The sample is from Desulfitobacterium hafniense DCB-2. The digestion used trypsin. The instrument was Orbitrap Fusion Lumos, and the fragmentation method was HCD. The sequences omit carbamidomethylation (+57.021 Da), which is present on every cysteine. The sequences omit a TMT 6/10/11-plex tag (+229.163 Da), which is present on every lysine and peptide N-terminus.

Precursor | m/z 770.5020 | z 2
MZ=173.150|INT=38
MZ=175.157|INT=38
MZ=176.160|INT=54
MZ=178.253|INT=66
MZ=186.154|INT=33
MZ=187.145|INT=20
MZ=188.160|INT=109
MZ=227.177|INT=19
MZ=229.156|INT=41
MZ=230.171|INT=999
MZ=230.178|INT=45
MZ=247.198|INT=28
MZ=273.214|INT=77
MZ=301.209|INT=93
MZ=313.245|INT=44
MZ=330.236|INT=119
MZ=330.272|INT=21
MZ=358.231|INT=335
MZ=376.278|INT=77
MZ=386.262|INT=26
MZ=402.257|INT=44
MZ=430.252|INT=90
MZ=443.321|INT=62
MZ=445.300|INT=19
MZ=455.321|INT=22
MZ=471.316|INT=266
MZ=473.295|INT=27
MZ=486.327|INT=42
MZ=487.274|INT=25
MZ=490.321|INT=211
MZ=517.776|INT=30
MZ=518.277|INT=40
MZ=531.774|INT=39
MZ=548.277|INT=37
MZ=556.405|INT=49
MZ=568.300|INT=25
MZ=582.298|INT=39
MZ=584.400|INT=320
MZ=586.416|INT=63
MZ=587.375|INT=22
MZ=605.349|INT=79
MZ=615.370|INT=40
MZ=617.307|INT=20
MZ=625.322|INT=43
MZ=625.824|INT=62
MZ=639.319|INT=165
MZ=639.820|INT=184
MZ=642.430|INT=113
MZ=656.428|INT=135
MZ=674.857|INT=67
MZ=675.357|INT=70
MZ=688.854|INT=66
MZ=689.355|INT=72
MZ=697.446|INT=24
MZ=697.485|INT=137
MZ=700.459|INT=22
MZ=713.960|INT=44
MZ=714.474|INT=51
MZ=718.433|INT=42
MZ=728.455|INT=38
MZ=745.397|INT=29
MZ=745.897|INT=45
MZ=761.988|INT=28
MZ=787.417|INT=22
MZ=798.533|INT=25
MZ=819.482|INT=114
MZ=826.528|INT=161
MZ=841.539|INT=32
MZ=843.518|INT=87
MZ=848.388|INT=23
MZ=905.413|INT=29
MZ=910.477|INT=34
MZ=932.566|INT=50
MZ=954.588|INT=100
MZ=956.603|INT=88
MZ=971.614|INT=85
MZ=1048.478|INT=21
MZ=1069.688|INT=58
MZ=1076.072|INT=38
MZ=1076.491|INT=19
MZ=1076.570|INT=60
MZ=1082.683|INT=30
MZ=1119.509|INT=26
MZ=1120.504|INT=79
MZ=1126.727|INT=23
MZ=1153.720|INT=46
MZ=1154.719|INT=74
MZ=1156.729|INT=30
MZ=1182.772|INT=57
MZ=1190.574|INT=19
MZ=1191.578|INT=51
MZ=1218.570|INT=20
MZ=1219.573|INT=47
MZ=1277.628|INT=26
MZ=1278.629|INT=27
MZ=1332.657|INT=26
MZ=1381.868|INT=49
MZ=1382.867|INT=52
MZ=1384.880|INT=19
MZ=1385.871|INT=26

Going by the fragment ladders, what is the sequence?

At charge 2+, a precursor m/z of 770.5020 gives a neutral mass of 1538.989 Da.

Stepping through the y ions from the C-terminus, beginning from water plus a proton (19.018):
y2 229.156: +210.138 = a gap (could be L/I + P, in either order)
y3 586.416: +357.260 = K(+229.16)
y4 714.474: +128.058 = Q
y5 843.518: +129.044 = E
y6 956.603: +113.085 = L/I
y7 1069.688: +113.085 = L/I
y8 1182.772: +113.084 = L/I
Last y -> MH+ (whole peptide): 357.22 = Q with the terminal +229.16

b ladder, read from the N-terminal end, beginning with a proton (1.007):
b1 358.231: +357.224 = Q with the terminal +229.16
b2 471.316: +113.085 = L/I
b3 584.400: +113.084 = L/I
b4 697.485: +113.085 = L/I
b5 826.528: +129.043 = E
b6 954.588: +128.060 = Q
What is left from the last b ion to MH+ less water: 567.40 = a gap, not read here

That gives QLLLEQK<210.138>; these steps do not settle the rest. L = Leu or Ile.

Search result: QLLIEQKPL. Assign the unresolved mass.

Gap 210.138 -> PL (210.137)
Its calculated mass is 1538.980 Da, and the precursor gives 1538.989.

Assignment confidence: near certain
Marked peaks: 230.171 [intact tag]; 358.231 [b1+]; 584.400 [b3+]; 471.316 [b2+]; 826.528 [b5+]; 697.485 [b4+]; 656.428 [b7++]; 330.236 [a1+]; 954.588 [b6+]; 956.603 [y6+]; 843.518 [y5+]; 586.416 [y3+]; 443.321 [a2+]; 1069.688 [y7+]; 1182.772 [y8+]; 714.474 [y4+]; 556.405 [a3+]; 229.156 [y2+]; 615.370 [internal EQK]; 728.455 [internal IEQK]; 761.988 [p-NH3++]; 798.533 [a5+]; 697.446 [y4-NH3+]